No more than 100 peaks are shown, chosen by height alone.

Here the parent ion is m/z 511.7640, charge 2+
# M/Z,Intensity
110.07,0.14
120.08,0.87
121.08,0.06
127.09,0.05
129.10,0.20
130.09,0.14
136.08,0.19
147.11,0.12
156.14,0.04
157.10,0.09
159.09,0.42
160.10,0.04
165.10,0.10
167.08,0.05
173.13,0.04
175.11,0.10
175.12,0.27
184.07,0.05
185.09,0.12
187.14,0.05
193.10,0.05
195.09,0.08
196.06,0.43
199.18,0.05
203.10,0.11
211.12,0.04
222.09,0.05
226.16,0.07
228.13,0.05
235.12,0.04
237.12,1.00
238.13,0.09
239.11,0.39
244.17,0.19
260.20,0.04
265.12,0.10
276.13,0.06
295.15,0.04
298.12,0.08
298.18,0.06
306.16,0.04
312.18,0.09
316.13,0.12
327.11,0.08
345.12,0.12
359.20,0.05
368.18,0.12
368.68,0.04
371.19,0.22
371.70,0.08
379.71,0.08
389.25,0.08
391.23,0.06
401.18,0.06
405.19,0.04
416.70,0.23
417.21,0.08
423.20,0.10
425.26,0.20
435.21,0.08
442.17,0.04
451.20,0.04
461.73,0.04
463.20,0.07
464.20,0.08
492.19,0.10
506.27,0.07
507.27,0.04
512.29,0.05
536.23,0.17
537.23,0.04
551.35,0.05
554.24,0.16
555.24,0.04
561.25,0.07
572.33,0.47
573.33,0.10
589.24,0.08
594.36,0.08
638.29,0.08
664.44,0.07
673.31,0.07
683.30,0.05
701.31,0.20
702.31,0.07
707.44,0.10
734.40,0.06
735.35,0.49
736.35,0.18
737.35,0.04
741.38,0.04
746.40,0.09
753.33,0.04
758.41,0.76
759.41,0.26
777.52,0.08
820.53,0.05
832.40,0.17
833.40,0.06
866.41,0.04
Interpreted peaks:
| m/z | ion |
|---|---|
| 175.12 | y1 +R |
| 312.18 | y2 +H |
| 425.26 | y3 +I |
| 572.33 | y4 +F |
| 758.41 | y5 +W |
| 379.71 | y5^2+ |
| 265.12 | b2 +TY |
| 451.20 | b3 +W |
| 295.15 | y2-NH3 |
| 741.38 | y5-NH3 |
| 371.19 | y5-NH3^2+ |
| 237.12 | a2 |
| 423.20 | a3 |
| 110.07 | imm H |
| 120.08 | imm F |
| 136.08 | imm Y |
| 159.09 | imm W |
| 121.08 | imm F 13C |
| 160.10 | imm W 13C |
| 238.13 | a2 13C |
| 371.70 | y5-NH3^2+ 13C |
| 573.33 | y4 13C |
| 759.41 | y5 13C |
Ranked matches:
1) TYWFIHR (prob. 0.95)
Modifications: none
Monoisotopic mass: 1021.5134 Da
Precursor error: +0.1 ppm
Explained intensity: 44%
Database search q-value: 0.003
Taxon: Phaffia rhodozyma
Measured neutral mass: 1021.513 Da
Cleavage: one end was not made by the enzyme

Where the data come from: The sample under study is from Phaffia rhodozyma. Sample conditions: strain: CBS 6938; genotype: wild type; material: cells; time: 12 h culture; extract: K-ε-GG ubiquitin remnant peptide enrichment. Digested with trypsin. Fragment spectra were generated by HCD and measured on Q Exactive HF-X.